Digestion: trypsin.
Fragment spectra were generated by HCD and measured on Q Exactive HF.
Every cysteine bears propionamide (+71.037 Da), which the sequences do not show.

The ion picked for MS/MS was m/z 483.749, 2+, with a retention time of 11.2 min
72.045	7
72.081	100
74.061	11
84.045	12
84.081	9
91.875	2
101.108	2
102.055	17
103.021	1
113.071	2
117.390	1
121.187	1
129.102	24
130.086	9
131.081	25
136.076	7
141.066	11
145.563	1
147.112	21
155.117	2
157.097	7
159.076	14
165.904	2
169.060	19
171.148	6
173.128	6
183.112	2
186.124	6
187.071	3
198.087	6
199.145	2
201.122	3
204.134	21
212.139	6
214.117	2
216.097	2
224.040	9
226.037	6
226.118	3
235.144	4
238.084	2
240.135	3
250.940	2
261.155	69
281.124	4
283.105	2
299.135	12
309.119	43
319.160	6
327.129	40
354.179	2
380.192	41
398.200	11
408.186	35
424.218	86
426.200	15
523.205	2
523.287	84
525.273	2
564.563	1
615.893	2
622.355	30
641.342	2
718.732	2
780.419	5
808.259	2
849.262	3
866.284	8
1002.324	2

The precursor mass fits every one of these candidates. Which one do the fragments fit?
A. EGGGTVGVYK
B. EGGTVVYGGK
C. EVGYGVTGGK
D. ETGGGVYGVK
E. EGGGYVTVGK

Option B, EGGTVVYGGK.

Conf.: 99%
Peak annotations:
72.081,imm V
74.061,imm T
84.045,imm E-H2O
84.081,imm K-NH3
101.108,imm K
102.055,a1
129.102,y1-H2O
130.086,y1-NH3
136.076,imm Y
147.112,y1
159.076,a2
169.060,b2-H2O
171.148,internal VV-CO
173.128,internal TV-CO
183.112,internal TV-H2O
186.124,y2-H2O
187.071,b2
199.145,internal VV
201.122,internal TV
204.134,y2
216.097,a3
261.155,y3
327.129,b4-H2O
424.218,y4
426.200,b5-H2O
523.287,y5
622.355,y6
780.419,y8